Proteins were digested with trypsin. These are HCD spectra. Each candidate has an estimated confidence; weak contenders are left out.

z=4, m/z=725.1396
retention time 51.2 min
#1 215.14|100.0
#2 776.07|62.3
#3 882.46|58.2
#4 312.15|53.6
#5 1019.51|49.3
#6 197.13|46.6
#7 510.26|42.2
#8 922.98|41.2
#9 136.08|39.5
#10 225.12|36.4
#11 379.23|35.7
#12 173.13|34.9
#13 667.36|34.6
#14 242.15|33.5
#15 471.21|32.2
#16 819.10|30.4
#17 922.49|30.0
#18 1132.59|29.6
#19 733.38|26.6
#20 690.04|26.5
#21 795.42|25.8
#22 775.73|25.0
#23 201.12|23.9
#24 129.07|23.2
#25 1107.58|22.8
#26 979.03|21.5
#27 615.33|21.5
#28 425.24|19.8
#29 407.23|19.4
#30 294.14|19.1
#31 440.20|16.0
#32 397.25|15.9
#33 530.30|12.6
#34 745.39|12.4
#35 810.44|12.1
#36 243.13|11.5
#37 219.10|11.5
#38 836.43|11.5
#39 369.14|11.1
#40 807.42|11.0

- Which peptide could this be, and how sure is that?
  EISILQEQISHLQFVIHSQHQNLR 99%

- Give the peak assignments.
  215.14 is a2, 882.46 is y7, 312.15 is b3-H2O, 1019.51 is y8, 510.26 is y8^2, 922.98 is y15^2 M+1, 225.12 is b2-H2O, 173.13 is int(IS-CO), 667.36 is y5, 242.15 is int(LQ), 819.10 is y20^3, 922.49 is y15^2, 1132.59 is y9, 795.42 is y6, 201.12 is int(IS), 1107.58 is y18^2, 979.03 is y16^2, 425.24 is b4-H2O, 530.30 is y4, 745.39 is y12-NH3^2, 810.44 is y13^2, 243.13 is b2